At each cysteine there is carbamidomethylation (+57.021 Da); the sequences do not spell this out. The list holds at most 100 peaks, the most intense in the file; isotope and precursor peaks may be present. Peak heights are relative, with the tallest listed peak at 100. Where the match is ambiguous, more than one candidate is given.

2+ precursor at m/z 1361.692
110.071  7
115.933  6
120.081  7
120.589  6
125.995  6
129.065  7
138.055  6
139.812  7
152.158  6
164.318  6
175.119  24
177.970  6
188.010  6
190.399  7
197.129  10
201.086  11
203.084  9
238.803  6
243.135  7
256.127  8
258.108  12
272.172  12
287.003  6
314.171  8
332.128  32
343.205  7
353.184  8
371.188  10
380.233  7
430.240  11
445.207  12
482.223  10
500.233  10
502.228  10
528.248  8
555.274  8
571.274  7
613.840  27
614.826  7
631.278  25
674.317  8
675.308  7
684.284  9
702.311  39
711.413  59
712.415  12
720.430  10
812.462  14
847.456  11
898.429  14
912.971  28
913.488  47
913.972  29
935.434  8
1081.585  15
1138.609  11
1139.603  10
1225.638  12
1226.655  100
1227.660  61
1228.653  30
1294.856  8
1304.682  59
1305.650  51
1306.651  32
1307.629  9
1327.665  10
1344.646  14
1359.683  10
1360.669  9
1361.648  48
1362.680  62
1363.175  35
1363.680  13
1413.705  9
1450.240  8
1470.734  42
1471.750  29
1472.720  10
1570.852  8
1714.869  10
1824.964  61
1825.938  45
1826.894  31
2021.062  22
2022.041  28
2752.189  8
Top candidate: MAELGEAPVPASVGSTSGPATTPLASAPR [99%]
Modified residues: none
Chemical formula: C116H192N32O41S
Monoisotopic mass: 2721.3643 Da
Matched intensity: 35%
Bonds covered: 18 of 28
Protein: Splicing factor 1 (SF1, Q15637)
Residues: 317-345
Annotation: 175.119 = y1+, 203.084 = b2+, 256.127 = int. PAS, 258.108 = int. GEA, 272.172 = y2+, 314.171 = int. AEL, 332.128 = b3+, 343.205 = y3+, 430.240 = y4+, 445.207 = b4+, 502.228 = b5+, 631.278 = b6+, 674.317 = a7+, 702.311 = b7+, 711.413 = y7+, 712.415 = y7+ 13C, 812.462 = y8+, 898.429 = b9+, 912.971 = y20++, 1081.585 = y11+, 1138.609 = y12+, 1139.603 = y12+ 13C, 1225.638 = y13+, 1413.705 = y15+, 1470.734 = y16+, 1471.750 = y16+ 13C, 1824.964 = y20+, 2021.062 = y22+

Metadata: The sample was sourced from Homo sapiens. Sample conditions: run type: fraction series; strain: MHCC97H; material: cells; health: hepatocellular carcinoma; method: Q Exactive, data-dependent LC-MS/MS. Fragment ions were generated by HCD.